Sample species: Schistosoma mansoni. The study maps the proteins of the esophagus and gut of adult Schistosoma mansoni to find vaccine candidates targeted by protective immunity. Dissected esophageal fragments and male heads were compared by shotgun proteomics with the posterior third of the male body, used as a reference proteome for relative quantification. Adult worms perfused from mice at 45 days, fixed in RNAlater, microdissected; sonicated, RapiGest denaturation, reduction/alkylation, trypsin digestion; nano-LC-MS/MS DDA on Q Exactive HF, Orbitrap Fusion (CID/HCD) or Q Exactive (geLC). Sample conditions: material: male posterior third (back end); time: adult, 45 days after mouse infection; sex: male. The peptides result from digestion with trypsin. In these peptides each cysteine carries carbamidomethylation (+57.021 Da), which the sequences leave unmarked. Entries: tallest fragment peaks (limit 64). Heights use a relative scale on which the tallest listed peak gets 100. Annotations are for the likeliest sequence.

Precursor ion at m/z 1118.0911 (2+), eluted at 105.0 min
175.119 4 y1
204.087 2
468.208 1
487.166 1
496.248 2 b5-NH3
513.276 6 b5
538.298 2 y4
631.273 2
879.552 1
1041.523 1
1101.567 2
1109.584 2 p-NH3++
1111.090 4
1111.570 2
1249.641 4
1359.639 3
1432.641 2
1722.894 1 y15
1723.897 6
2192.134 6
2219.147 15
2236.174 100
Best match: RVAADTTLQQATVNVEYISR - 60%; alternatively another sequence or form - 40%